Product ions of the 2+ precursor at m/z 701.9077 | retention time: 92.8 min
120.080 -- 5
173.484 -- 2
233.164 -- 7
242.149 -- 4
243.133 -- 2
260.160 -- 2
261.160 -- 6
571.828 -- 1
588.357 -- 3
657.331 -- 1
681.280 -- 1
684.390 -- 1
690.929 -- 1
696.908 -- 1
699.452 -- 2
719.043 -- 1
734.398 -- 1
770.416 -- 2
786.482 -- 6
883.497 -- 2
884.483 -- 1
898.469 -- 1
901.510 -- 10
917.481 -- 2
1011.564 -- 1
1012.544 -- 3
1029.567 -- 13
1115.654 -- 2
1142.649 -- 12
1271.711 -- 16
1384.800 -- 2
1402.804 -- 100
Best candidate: FLLQDSGRILQL
P(correct): 99%
Alternative assignments: none
Error: +2.0 ppm
Explained intensity: 89%
Bonds covered: 8 of 11
Precursor neutral mass: 1401.801 Da
Residues the ladder does not order: F1-L2, G7-R8
Fragment ions: 1402.804 precursor | 1271.711 b_11 | 1029.567 y_9 | 1142.649 y_10 | 901.510 y_8 | 233.164 a_2 | 786.482 y_7 | 261.160 b_2 | 120.080 imm. F | 242.149 y_2-H2O | 883.497 y_8-H2O | 243.133 y_2-NH3 | 260.160 y_2 | 917.481 b_8 | 699.452 y_6 | 571.828 y_10++ | 1011.564 y_9-H2O | 884.483 y_8-NH3

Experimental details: The specimen is from Homo sapiens. Sample conditions: run type: fraction series; strain: SK-N-MC expressing HLA-A*02:01; material: cells; health: Ewing sarcoma; treatment: untreated; extract: HLA class I peptides (bb7.2 immunoprecipitation); fraction: 9. The peptides under study were measured in the absence of a protease digestion step. Data were collected on Orbitrap Fusion.